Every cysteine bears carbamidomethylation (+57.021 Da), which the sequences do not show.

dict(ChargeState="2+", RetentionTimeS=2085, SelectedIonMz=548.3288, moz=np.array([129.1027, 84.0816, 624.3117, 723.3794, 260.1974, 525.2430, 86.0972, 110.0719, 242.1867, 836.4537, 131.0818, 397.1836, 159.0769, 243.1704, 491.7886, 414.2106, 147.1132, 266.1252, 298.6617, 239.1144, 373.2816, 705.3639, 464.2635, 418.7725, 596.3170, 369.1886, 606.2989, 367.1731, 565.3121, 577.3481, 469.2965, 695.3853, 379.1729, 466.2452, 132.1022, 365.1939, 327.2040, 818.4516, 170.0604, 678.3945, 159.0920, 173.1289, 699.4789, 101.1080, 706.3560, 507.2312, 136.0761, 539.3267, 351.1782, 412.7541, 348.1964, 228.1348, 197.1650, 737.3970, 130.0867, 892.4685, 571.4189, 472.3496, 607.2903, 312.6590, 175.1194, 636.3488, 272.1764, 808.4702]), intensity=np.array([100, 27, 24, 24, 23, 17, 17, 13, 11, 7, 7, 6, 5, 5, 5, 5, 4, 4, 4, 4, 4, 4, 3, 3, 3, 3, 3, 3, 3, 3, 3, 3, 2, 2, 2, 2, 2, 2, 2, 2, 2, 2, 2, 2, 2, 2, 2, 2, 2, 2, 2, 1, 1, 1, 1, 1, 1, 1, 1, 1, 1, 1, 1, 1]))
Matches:
  SATHQVVLKL, probability 0.99
Elemental formula: C49H86N14O14 | Precursor mass error: -1.6 ppm | Share of listed intensity explained: 62% | Bond coverage: 8 of 9 | Species: Gibberella zeae | Measured neutral mass: 1094.643 Da | Order not fixed by the main ion series: S1-A2
Fragment assignments: 84.0816 imm(K-NH3), 624.3117 b6, 723.3794 b7, 260.1974 y2, 525.2430 b5, 86.0972 imm(L/I), 110.0719 imm(H), 242.1867 y2-H2O, 131.0818 a2, 397.1836 b4, 159.0769 b2, 243.1704 y2-NH3, 266.1252 int(HQ), 239.1144 int(TH), 373.2816 y3, 705.3639 b7-H2O, 464.2635 int(HQVV), 418.7725 y7^2+, 596.3170 a6, 369.1886 a4, 606.2989 b6-H2O, 367.1731 int(THQ), 469.2965 y8^2+, 695.3853 a7, 379.1729 b4-H2O, 466.2452 int(THQV), 132.1022 y1, 365.1939 int(HQV), 327.2040 int(QVV), 818.4516 b8-H2O, 699.4789 y6, 101.1080 imm(K), 706.3560 b7-NH3, 507.2312 b5-H2O, 539.3267 parent-H2O^2+, 228.1348 int(QV), 571.4189 y5, 472.3496 y4, 607.2903 b6-NH3, 312.6590 b6^2+

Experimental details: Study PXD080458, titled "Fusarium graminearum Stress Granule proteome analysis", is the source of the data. The sample originates from Fusarium graminearum. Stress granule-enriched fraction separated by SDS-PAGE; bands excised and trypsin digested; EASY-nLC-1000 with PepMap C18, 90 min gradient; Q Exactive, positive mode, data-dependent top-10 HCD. The sample: extract: stress granule-enriched fraction. Enzymatic digestion was performed using trypsin. Analysis was carried out on Q Exactive.